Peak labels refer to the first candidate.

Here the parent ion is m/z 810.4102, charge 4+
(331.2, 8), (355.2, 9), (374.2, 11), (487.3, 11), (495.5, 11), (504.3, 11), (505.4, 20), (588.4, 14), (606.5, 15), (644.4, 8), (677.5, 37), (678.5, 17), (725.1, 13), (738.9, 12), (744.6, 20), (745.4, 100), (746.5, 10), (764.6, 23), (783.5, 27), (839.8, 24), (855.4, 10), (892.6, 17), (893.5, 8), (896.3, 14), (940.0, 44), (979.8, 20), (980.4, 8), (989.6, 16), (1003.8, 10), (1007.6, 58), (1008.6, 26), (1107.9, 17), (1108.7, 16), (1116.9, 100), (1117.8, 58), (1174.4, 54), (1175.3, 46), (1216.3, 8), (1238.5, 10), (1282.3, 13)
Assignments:
* 839.8 = y13++
* 896.3 = y14++
* 1003.8 = y16++
* 1116.9 = y18++
* 1174.4 = y19++
* 783.5 = y19+++
* 1238.5 = y20++
* 505.4 = b2
* 606.5 = b3
* 677.5 = b4
* 764.6 = b5
* 892.6 = b6
* 1007.6 = b7
* 504.3 = b7++
* 1216.3 = b19++
* 1107.9 = y18-H2O++
* 487.3 = b2-H2O
* 588.4 = b3-H2O
* 989.6 = b7-H2O
* 678.5 = b4 isotope
* 893.5 = b6 isotope
* 1008.6 = b7 isotope
Plausible peptides: {"[iTRAQ8plex]-SLTASQDPEQSLTEYIHLLEM[Oxidation]TQQR": 0.90}
Chemical formula: C131[13C]7H224N37[15N]O49S | Theoretical neutral mass: 3237.6130 Da | Intensity explained: 56% | Bond coverage: 10 of 24 | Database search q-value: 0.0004 | Precursor neutral mass: 3237.612 Da | Order taken from the database: S1-L2, P8-E9, Q10-S11, T13-L19, E20-R25

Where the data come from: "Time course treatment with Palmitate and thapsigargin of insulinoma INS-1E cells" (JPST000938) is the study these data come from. Species: Rattus rattus. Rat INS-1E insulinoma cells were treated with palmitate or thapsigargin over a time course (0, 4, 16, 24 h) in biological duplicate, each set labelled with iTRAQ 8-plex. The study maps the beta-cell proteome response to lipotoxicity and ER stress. Experimental condition: material: INS-1E insulinoma cells; strain: INS-1E. The digestion used trypsin. Acquisition: CID on LTQ Orbitrap Velos. MS2 resolution: low (0.5 m/z tolerance).